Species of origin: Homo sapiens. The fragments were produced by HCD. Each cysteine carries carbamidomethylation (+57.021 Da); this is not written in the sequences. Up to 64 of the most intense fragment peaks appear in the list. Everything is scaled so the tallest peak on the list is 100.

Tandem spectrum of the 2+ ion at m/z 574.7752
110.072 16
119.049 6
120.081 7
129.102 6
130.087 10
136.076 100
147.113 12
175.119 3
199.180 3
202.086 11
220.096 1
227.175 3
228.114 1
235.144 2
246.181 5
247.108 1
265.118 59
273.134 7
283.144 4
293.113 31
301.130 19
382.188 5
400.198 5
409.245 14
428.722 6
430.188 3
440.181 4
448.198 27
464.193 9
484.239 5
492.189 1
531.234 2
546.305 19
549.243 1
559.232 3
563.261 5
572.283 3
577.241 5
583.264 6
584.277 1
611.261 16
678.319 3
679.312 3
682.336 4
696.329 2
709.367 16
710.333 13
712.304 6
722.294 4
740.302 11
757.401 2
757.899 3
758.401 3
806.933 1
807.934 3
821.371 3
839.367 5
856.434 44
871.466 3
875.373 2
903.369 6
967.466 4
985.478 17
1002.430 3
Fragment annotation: y1+ +K (147.113), y2+ +V (246.181), y3+ +Y (409.245), y4+ +H (546.305), y5+ +Y (709.367), y6+ +F (856.434), y6++ (428.722), y7+ +E (985.478), b2+ +YE (293.113), b3+ +F (440.181), b5+ +YH (740.302), b6+ +Y (903.369), b7+ +V (1002.430), y1-H2O+ (129.102), y1-NH3+ (130.087), y7-H2O+ (967.466), y7-H2O++ (484.239), b5-H2O+ (722.294), a2+ (265.118), a5+ (712.304), a6+ (875.373), internal YH-CO (273.134), internal YH (301.130), internal HYV (400.198), internal FYH (448.198), internal YHY (464.193), internal YHYV (563.261), internal EFYH (577.241), internal FYHY (611.261), H immonium (110.072), F immonium (120.081), Y immonium (136.076)
Sequences that fit:
1. YEFYHYVK (99%)
Modifications: none; Chemical formula: C58H73N11O14; Calculated monoisotopic mass: 1147.5338 Da; Error: +1.7 ppm; Intensity explained: 82%; Backbone bonds with an ion: 7 of 7